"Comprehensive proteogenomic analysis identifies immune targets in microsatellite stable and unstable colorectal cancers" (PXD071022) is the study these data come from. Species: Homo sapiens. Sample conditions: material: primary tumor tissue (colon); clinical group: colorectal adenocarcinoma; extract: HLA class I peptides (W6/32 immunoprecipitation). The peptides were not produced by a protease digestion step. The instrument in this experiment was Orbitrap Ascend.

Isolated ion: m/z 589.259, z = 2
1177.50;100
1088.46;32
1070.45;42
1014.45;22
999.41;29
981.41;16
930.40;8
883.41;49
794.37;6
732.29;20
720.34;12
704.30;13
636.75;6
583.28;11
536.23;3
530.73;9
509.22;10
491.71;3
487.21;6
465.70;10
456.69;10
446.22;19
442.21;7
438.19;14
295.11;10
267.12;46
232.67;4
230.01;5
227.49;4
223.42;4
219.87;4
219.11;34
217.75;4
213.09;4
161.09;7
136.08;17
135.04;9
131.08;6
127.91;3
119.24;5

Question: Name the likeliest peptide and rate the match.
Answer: YMYHHPTSAA (0.99)

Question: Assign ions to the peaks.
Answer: immonium Y = 136.08 | y2 = 161.09 | a2 = 267.12 | b2 = 295.11 | int(YHH) = 438.19 | y8(2+) = 442.21 | y5 = 446.22 | b7-H2O(2+) = 456.69 | b7(2+) = 465.70 | b8(2+) = 509.22 | y6 = 583.28 | a5 = 704.30 | y7 = 720.34 | b5 = 732.29 | y8 = 883.41 | b7 = 930.40 | b8-H2O = 999.41 | y9 = 1014.45 | b9-H2O = 1070.45 | b9 = 1088.46 | prec = 1177.50

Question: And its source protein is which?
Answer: Plexin domain-containing protein 2 (PLXDC2, Q6UX71), residues 476 to 485.